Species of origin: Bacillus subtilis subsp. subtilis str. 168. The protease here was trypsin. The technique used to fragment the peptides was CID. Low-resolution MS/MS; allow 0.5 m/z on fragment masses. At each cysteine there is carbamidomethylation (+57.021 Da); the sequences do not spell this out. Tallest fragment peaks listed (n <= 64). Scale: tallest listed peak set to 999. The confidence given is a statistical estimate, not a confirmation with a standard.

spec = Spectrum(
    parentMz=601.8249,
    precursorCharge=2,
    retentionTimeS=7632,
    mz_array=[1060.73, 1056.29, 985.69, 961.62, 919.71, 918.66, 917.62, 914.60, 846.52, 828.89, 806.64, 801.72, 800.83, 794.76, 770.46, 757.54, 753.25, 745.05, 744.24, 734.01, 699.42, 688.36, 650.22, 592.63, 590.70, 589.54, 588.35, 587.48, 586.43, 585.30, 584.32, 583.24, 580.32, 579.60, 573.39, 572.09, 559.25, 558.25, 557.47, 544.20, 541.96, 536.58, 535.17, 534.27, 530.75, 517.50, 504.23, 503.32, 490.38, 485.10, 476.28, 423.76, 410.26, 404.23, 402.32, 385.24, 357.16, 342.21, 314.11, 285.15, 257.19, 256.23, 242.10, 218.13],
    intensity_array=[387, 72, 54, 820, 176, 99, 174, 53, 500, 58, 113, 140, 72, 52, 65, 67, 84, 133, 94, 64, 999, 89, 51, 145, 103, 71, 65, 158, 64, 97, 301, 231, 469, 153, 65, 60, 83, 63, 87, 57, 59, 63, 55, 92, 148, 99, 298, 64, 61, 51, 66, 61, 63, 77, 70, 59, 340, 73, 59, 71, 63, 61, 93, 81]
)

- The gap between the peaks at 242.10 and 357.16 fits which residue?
  A residue mass of 115.03, that of aspartate (D), matches the observed gap of 115.06.

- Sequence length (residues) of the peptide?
  11 residues in total.

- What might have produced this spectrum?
  [Carbamyl]-VVDFPAELAAK
Assignment confidence: 0.90
Runners-up: none in contention

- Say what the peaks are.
  218.13 y2; 242.10 b2; 357.16 b3; 385.24 y4-NH3; 402.32 y4; 423.76 y8^2; 476.28 a4; 504.23 b4; 530.75 y10^2; 573.39 a5; 583.24 b5-H2O; 592.63 parent-H2O^2; 699.42 y7; 846.52 y8; 914.60 b8; 961.62 y9; 985.69 b9; 1060.73 y10

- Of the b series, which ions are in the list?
  b2, b3, b4, b8 and b9.

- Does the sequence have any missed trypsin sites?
  No missed cleavages.

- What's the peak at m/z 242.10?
  What appears at m/z 242.10 is b2, namely the first 2 residues (VV), charge 1+.

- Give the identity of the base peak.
  The ion observed at m/z 699.42 is y7. It represents the last 7 residues (PAELAAK), charge 1+.